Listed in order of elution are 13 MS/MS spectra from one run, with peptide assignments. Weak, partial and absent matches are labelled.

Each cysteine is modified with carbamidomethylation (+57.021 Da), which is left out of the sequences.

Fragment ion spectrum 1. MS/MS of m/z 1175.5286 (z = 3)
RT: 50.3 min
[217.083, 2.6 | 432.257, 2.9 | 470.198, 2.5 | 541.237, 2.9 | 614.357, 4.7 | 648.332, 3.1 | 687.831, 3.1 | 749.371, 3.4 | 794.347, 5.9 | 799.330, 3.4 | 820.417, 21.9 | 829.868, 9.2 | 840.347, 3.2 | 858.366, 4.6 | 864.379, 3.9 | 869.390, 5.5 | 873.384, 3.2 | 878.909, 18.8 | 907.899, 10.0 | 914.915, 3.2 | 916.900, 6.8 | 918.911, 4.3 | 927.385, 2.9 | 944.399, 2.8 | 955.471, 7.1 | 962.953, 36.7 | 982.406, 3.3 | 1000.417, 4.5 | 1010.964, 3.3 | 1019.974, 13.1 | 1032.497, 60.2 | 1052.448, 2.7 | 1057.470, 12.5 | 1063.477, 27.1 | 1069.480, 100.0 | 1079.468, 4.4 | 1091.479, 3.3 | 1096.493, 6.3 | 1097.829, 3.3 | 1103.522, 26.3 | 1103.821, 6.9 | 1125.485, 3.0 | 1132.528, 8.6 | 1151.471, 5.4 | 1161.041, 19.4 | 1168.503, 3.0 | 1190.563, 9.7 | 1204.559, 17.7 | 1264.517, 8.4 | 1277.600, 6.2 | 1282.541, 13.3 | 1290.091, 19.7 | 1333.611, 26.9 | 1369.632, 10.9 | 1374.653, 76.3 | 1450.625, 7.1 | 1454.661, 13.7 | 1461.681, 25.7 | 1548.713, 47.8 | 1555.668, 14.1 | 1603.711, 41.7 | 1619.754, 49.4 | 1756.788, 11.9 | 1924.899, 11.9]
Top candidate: SETPGGSGNASGNSGGPANPAHASSPSSAPDATSEGLSR isolated at M+1 (confidence 99%)
Mods: none | Protein's organism: Toxoplasma gondii | Order taken from the database: S1-E2, P4-S7, G8-A10, G12-N13, G16-A18, P20-A21, P30-D31, S34-E35, G36-R39
Peak labels: 217.083 b2 | 432.257 y4 | 470.198 PGGSGN internal | 648.332 y6 | 687.831 y14^2 | 749.371 y7 | 820.417 y8 | 840.347 b10-H2O | 858.366 b10 | 878.909 y18^2 | 927.385 b11-H2O | 944.399 b22-NH3^2 | 962.953 y20^2 | 1010.964 y21-H2O^2 | 1019.974 y21^2 | 1032.497 y10 | 1069.480 y36^3 | 1103.522 y11 | 1132.528 y24^2 | 1161.041 y25^2 | 1190.563 y12 | 1204.559 y26^2 | 1277.600 y13 | 1290.091 y28^2 | 1333.611 y29^2 | 1374.653 y14 | 1454.661 y32^2 | 1461.681 y15 | 1548.713 y16 | 1603.711 y36^2 | 1619.754 y17 | 1924.899 y20

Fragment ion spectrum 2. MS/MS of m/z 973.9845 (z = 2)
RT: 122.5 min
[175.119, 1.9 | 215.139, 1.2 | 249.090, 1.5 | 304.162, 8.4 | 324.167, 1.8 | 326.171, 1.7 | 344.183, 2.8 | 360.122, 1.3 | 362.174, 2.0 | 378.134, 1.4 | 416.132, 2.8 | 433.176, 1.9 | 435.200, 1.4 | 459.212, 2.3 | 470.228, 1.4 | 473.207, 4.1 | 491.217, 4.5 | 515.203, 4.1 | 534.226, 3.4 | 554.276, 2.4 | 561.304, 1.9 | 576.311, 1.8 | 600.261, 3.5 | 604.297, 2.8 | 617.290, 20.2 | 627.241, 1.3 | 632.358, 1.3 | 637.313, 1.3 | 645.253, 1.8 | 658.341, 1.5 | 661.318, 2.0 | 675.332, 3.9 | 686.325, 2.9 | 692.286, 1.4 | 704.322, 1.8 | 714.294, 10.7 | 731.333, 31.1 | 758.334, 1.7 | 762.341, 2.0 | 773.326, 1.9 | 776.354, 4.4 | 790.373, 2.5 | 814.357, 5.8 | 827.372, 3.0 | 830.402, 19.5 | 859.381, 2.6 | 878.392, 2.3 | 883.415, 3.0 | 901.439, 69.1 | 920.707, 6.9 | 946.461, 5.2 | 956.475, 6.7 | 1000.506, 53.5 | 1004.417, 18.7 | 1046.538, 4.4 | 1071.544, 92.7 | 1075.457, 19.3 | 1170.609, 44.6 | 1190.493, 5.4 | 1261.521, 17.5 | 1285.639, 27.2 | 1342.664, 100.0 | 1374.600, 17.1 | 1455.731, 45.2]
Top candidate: IETM[+15.9949]LGDVAVAVNPTDER isolated at M+1 (confidence 99%)
Mods: oxidation on M4 | Order taken from the database: I1-T3, P14-D16
Peak labels: 175.119 y1 | 215.139 a2 | 249.090 TM[+15.9949] internal | 304.162 y2 | 326.171 b3-H2O | 344.183 b3 | 360.122 ETM[+15.9949]-H2O internal | 362.174 TM[+15.9949]L internal | 378.134 ETM[+15.9949] internal | 433.176 M[+15.9949]LGD internal | 473.207 b4-H2O | 491.217 b4 | 576.311 a5 | 600.261 y5-NH3 | 604.297 b5 | 617.290 y5 | 661.318 b6 | 731.333 y6 | 758.334 b7-H2O | 776.354 b7 | 830.402 y7 | 901.439 y8 | 946.461 b9 | 1000.506 y9 | 1071.544 y10 | 1170.609 y11 | 1285.639 y12 | 1342.664 y13

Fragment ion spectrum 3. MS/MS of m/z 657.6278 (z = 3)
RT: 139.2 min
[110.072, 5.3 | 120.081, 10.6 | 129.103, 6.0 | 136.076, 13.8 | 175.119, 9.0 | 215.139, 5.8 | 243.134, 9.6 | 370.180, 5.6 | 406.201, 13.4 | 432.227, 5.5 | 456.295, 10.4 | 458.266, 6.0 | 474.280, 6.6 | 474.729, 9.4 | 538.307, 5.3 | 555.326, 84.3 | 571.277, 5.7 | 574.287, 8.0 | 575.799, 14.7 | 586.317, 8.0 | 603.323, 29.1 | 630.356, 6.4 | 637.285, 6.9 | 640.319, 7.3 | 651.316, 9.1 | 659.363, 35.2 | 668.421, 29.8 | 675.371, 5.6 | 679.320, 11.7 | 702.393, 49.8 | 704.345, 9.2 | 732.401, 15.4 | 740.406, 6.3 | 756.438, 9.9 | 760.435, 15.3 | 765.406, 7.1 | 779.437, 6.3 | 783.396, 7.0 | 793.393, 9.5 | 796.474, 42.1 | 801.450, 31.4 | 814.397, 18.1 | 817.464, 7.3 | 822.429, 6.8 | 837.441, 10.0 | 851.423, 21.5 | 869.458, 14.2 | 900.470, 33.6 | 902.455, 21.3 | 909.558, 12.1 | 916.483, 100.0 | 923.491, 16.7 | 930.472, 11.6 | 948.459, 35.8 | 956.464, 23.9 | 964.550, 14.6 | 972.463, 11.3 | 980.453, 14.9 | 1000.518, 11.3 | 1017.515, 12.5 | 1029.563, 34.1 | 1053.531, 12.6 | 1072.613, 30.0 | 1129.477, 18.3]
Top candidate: EDCSADDFIDVVEGNRK isolated at M+2 (confidence 90%)
Mods: only the fixed ones | Protein's organism: Toxoplasma gondii | Order taken from the database: E1-F8, G14-K17
Peak labels: 120.081 Imm-F | 129.103 y1-H2O | 474.280 y4 | 603.323 y5 | 702.393 y6 | 801.450 y7 | 916.483 y8 | 1029.563 y9

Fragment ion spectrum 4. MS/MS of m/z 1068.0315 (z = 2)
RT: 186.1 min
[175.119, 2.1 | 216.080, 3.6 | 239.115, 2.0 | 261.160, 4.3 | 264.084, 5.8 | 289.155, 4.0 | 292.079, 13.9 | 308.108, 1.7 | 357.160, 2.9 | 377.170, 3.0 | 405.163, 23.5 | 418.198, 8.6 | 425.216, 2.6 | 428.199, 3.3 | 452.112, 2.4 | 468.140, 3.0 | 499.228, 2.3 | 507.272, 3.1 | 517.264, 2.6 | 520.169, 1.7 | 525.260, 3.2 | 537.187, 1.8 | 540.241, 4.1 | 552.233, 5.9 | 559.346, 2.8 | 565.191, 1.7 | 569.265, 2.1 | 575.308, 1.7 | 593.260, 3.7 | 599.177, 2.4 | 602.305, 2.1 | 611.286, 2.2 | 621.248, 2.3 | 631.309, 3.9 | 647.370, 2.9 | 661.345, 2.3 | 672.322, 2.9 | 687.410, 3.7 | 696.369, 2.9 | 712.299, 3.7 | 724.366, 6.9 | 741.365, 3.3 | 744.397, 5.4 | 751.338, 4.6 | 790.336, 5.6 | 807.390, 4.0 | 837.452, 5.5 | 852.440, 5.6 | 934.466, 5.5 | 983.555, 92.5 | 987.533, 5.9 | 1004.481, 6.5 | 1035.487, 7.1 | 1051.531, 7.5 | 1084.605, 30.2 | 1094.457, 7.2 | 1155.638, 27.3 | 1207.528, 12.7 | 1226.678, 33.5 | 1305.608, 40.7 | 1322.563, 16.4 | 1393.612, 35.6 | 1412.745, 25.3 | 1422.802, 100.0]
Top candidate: CMIFCPVAATPAQQDALLK isolated at M+1 (confidence 99%)
Mods: only the fixed ones | Protein's organism: Toxoplasma gondii | Order taken from the database: C1-M2, P6-V7, P11-Q13, D15-K19
Peak labels: 261.160 IF internal | 264.084 a2 | 292.079 b2 | 308.108 FC internal | 357.160 CPV internal | 377.170 a3 | 405.163 b3 | 425.216 PAQQ internal | 428.199 CPVA internal | 540.241 PAQQD internal | 552.233 b4 | 559.346 y5 | 687.410 y6 | 983.555 y9 | 1084.605 y10 | 1155.638 y11 | 1226.678 y12 | 1422.802 y14

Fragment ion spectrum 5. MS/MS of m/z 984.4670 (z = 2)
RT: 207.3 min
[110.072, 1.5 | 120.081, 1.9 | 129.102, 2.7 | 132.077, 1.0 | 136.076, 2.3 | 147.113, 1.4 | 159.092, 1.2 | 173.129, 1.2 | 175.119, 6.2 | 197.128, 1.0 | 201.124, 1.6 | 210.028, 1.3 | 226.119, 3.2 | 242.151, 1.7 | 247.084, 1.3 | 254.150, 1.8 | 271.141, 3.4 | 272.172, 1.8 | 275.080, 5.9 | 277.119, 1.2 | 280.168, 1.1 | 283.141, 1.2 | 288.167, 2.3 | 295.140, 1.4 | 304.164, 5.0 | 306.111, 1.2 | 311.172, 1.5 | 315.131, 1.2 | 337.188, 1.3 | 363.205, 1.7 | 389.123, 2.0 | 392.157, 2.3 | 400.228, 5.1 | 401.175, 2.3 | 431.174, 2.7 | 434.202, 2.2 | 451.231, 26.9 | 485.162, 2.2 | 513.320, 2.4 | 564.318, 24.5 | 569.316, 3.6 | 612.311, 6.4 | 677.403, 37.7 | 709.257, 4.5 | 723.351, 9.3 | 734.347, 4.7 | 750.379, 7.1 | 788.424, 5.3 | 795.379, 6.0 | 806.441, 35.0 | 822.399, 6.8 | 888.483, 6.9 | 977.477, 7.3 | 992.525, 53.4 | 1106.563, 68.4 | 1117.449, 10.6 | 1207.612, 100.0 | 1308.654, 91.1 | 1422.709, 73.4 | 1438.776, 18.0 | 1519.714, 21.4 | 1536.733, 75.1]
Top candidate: GVNCNNTTNWELLFER isolated at M+1 (confidence 99%)
Mods: only the fixed ones | Protein's organism: Toxoplasma gondii | Order taken from the database: G1-N3
Peak labels: 120.081 Imm-F | 129.102 a2 | 159.092 Imm-W | 175.119 y1 | 247.084 NC-CO internal | 271.141 b3 | 275.080 NC internal | 277.119 FE internal | 304.164 y2 | 389.123 NCN internal | 431.174 b4 | 434.202 y3-NH3 | 451.231 y3 | 564.318 y4 | 677.403 y5 | 788.424 y6-H2O | 806.441 y6 | 992.525 y7 | 1106.563 y8 | 1207.612 y9 | 1308.654 y10 | 1422.709 y11 | 1519.714 y12-NH3 | 1536.733 y12

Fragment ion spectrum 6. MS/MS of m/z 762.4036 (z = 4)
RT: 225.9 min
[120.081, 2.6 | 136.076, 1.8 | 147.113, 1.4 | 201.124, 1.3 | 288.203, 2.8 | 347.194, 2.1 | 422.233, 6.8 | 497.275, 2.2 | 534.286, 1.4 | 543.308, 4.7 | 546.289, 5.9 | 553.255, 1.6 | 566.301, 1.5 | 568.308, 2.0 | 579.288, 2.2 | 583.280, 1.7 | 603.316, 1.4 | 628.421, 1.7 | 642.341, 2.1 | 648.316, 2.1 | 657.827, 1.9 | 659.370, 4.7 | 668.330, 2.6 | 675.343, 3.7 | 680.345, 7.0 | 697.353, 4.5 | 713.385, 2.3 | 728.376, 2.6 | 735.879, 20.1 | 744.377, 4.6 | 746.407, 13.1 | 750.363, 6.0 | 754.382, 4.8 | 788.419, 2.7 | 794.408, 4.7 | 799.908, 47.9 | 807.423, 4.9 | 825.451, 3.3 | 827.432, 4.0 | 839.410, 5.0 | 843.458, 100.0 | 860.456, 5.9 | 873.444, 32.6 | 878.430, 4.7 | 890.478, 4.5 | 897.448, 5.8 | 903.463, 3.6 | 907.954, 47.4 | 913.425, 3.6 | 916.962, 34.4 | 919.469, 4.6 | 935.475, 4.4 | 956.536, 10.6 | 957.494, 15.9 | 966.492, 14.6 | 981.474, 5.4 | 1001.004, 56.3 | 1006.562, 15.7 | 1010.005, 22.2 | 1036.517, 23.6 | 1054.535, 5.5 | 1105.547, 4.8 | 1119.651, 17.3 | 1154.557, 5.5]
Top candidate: GSAEVVHAFRPYGVQFSVSALPSLAQAEK isolated at M+1 (confidence 99%)
Mods: none | Order taken from the database: G1-H7, A8-R10, P11-Y12, G13-V14, A25-Q26, A27-E28
Peak labels: 120.081 Imm-F | 136.076 Imm-Y | 147.113 y1 | 201.124 SL internal | 347.194 y3 | 422.233 y8^2 | 497.275 PSLAQ internal | 546.289 y5 | 568.308 PSLAQA internal | 642.341 y6-NH3 | 657.827 b12^2 | 659.370 y6 | 680.345 b7 | 697.353 b20^3 | 735.879 b14^2 | 746.407 y7 | 788.419 y15^2 | 799.908 b15^2 | 825.451 y8-H2O | 843.458 y8 | 873.444 b16^2 | 907.954 b17-H2O^2 | 916.962 b17^2 | 956.536 y9 | 957.494 b18-H2O^2 | 966.492 b18^2 | 1001.004 b19-H2O^2 | 1010.005 b19^2 | 1054.535 b10

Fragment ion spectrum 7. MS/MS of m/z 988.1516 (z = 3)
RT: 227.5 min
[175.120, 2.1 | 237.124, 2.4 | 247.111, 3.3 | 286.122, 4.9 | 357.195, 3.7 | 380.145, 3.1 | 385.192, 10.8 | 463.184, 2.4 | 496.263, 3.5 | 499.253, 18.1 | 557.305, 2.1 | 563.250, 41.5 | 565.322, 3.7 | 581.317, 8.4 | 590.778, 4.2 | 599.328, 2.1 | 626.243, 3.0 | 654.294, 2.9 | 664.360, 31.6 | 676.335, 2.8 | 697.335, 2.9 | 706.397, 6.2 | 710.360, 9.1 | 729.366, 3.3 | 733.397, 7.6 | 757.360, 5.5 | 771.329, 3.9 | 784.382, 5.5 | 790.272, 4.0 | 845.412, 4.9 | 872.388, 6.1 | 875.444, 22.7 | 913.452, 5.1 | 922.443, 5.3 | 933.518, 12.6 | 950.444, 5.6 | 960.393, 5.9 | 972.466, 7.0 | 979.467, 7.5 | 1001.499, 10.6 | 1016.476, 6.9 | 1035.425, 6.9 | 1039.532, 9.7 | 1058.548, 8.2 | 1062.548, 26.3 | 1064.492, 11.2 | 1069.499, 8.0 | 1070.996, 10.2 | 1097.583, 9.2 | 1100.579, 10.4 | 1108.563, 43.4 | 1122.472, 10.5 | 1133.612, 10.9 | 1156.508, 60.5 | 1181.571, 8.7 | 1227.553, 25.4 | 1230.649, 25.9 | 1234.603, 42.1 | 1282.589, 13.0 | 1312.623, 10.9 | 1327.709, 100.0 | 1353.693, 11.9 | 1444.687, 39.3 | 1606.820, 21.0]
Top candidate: EGLVNSYDALRDEGDPPAESLTCILAR isolated at M+1 (confidence 80%); alternatively EGLVN[+0.9840]SYDALRDEGDPPAESLTCILAR (confidence 10%)
A deamidated peptide is hard to tell from a heavier isotope of the unmodified one.
Protein's organism: Toxoplasma gondii
Peak labels (top candidate): 175.120 y1 | 664.360 y12^2 | 733.397 y6 | 933.518 y8 | 950.444 b18^2 | 1062.548 y9 | 1133.612 y10 | 1181.571 y21^2 | 1230.649 y11 | 1327.709 y12 | 1444.687 b13-H2O

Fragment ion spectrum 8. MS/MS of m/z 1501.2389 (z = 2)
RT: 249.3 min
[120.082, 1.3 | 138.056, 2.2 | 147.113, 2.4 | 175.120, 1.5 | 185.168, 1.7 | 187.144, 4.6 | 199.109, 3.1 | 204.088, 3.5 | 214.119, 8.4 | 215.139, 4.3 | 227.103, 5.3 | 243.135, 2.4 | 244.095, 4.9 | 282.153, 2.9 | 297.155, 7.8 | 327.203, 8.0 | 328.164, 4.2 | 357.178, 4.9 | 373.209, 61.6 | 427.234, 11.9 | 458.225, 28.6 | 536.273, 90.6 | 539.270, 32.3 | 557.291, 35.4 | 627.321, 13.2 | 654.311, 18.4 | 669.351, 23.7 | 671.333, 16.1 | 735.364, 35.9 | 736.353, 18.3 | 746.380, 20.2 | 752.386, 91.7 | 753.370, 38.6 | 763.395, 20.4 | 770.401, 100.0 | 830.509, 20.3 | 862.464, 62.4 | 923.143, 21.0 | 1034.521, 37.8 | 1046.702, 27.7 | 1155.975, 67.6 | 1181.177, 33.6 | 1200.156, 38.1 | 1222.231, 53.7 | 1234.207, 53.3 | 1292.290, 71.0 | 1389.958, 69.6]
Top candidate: TIENVNVIISTYNDELM[+15.9949]GDVQVYPEK isolated at M+2 (confidence 85%); alternatively something unlisted (confidence 15%)
Mods: oxidation on M17 | Protein's organism: Toxoplasma gondii | Order taken from the database: T1-I2, E3-N4, I8-M17, G18-D19, Q21-V22, P24-E25
Peak labels: 147.113 y1 | 187.144 a2 | 199.109 PE-CO internal | 214.119 NV internal | 215.139 b2 | 227.103 PE internal | 243.135 IE internal | 244.095 EN internal | 327.203 NVI internal | 357.178 IEN internal | 373.209 y3 | 458.225 b4 | 536.273 y4 | 557.291 b5 | 654.311 b6-NH3 | 671.333 b6 | 746.380 y6-NH3 | 752.386 b7-H2O | 753.370 b7-NH3 | 763.395 y6 | 770.401 b7 | 862.464 y7 | 1034.521 y9

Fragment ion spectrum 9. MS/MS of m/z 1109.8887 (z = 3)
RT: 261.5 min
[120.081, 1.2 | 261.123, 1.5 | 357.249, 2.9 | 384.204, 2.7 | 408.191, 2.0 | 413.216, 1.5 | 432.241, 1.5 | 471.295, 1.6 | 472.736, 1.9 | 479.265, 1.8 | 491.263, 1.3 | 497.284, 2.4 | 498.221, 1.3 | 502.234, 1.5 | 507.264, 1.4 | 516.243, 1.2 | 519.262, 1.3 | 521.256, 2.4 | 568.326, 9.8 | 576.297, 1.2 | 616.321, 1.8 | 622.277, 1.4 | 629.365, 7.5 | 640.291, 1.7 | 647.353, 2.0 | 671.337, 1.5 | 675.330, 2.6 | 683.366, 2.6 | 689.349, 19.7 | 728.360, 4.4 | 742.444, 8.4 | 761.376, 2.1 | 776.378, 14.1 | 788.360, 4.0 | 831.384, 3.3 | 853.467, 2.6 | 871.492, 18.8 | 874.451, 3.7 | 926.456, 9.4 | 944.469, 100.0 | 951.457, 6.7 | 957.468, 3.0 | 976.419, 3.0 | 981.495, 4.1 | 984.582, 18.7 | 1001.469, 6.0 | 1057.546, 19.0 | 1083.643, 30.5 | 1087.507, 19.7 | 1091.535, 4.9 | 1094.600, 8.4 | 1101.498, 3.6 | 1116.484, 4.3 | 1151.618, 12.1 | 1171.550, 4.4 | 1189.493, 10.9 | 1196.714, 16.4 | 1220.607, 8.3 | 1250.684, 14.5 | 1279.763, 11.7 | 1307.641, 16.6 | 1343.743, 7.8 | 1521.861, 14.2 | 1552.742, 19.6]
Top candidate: VFHLAPSQTLGVFDFSNSASYLPASPASETGK isolated at M+2 (confidence 90%)
Mods: none | Order taken from the database: V1-H3, P6-T9, F13-A19, P23-A24, P26-A27, S28-K32
Peak labels: 120.081 Imm-F | 384.204 b3 | 472.736 y10^2 | 491.263 b9^2 | 497.284 b4 | 521.256 y5 | 568.326 b5 | 671.337 y7-H2O | 689.349 y7 | 776.378 y8 | 926.456 y10-H2O | 944.469 y10 | 1057.546 y11 | 1094.600 b10 | 1151.618 b11 | 1220.607 y12 | 1250.684 b12 | 1307.641 y13 | 1552.742 b30-H2O^2

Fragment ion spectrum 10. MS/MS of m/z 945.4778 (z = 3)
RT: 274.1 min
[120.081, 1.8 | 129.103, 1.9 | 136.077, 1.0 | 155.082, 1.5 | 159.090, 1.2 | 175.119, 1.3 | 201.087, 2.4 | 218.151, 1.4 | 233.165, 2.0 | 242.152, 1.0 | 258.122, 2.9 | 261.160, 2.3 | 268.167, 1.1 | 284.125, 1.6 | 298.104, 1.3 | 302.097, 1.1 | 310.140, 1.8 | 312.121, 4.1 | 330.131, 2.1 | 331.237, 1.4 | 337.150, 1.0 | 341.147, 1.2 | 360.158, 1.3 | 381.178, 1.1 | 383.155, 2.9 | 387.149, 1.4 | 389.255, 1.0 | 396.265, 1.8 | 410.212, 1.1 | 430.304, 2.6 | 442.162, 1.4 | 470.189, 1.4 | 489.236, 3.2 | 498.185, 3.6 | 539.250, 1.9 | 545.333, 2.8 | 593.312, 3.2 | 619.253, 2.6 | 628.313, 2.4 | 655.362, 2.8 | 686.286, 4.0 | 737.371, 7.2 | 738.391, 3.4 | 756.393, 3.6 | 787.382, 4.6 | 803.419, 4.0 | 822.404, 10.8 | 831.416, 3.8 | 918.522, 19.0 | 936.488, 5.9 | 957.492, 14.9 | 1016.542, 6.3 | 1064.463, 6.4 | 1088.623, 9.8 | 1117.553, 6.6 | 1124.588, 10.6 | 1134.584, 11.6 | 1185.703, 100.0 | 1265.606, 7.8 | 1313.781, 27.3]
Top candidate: EAEADASEGADMLMVKPGLPYLDVLAK isolated at M+1 (confidence 90%)
Mods: none | Protein's organism: Toxoplasma gondii | Order taken from the database: E1-A2, A4-V15, G18-L19, P20-L22, A26-K27
Peak labels: 129.103 y1-H2O | 136.077 Imm-Y | 155.082 PG internal | 201.087 b2 | 218.151 y2 | 268.167 PGL internal | 312.121 b3-H2O | 330.131 b3 | 331.237 y3 | 360.158 DML internal | 383.155 b4-H2O | 387.149 AEAD internal | 396.265 KPGL internal | 430.304 y4 | 489.236 PYLD internal | 498.185 b5-H2O | 545.333 y5 | 918.522 y8 | 1088.623 y10 | 1185.703 y11 | 1313.781 y12

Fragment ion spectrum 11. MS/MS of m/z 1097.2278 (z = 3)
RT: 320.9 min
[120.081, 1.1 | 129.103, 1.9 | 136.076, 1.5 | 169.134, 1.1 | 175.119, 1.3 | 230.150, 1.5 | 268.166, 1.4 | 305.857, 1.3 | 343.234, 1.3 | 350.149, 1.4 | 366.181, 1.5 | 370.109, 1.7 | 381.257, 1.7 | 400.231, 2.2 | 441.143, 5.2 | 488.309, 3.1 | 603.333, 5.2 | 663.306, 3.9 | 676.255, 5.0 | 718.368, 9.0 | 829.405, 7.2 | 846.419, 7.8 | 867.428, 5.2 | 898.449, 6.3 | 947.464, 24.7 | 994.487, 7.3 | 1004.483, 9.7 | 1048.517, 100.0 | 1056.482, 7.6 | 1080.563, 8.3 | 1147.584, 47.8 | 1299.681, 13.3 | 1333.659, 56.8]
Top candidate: TKLPVALQNLSSNFDYYWVTTQDDDLIK isolated at M+2 (confidence 85%); alternatively something unlisted (confidence 15%)
Mods: none | Protein's organism: Toxoplasma gondii | Order taken from the database: T1-K2, P4-Y17, D25-K28
Peak labels: 120.081 Imm-F | 129.103 y1-H2O | 136.076 Imm-Y | 230.150 b2 | 268.166 PVA internal | 343.234 b3 | 350.149 YW internal | 488.309 y4 | 603.333 y5 | 718.368 y6 | 829.405 y7-NH3 | 846.419 y7 | 947.464 y8 | 1048.517 y9 | 1147.584 y10 | 1333.659 y11

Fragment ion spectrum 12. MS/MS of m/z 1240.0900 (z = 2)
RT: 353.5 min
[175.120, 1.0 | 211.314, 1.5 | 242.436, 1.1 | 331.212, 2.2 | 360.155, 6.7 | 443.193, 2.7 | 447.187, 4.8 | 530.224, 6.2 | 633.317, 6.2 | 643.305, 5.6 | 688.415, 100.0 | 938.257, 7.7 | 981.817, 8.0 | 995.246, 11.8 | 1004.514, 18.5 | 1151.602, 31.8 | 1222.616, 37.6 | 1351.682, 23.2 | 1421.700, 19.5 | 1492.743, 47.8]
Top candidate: SPFDTLYCAAQAFSNDPFLGVR isolated at M+3 (confidence 90%)
Mods: only the fixed ones | Protein's organism: Toxoplasma gondii | Order taken from the database: S1-D4, T5-C8, A10-Q11, S14-D16, P17-L19, G20-V21
Peak labels: 175.120 y1 | 331.212 y3 | 360.155 PFD internal | 447.187 b4 | 530.224 b5-H2O | 643.305 b6-H2O | 688.415 y6 | 1004.514 y9 | 1151.602 y10 | 1222.616 y11 | 1421.700 y13 | 1492.743 y14

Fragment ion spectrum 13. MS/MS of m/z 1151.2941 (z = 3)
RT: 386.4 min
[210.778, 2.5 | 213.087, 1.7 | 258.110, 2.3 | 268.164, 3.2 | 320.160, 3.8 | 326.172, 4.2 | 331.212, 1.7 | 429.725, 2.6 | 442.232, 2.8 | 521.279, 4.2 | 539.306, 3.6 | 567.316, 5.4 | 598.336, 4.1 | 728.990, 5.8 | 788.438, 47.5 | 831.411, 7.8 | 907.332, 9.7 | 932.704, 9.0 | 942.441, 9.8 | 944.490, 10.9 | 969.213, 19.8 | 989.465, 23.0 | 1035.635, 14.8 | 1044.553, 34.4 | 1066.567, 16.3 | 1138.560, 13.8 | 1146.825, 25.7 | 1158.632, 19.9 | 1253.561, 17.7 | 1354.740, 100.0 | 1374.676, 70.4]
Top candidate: YGVLPEWVGPFEPVAIIDIPDLGALPAVTLCK isolated at M+2 (confidence 60%); alternatively something unlisted (confidence 40%)
Peak labels: 213.087 PD internal | 268.164 PVA internal | 320.160 b3 | 326.172 EPV internal | 521.279 y4 | 567.316 PDLGAL internal | 788.438 y7 | 944.490 b8 | 1354.740 y13 | 1374.676 b12

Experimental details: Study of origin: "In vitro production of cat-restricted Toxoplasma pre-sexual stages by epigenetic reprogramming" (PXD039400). Species listed for the study: Homo sapiens and Toxoplasma gondii RH. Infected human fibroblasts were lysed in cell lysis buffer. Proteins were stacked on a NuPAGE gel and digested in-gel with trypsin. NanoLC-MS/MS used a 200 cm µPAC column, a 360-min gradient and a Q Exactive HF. Experimental condition: strain: RH AP2XII-1 mAID / AP2XI-2 mAID; material: infected human foreskin fibroblast cells; genotype: AP2XII-1 and AP2XI-2 conditional double knockdown (auxin-inducible degron); treatment: indole-3-acetic acid (AP2 depletion); time: 48 h; medium: DMEM with 10% fetal bovine serum. The peptides come from proteins digested with trypsin. Run on Q Exactive HF.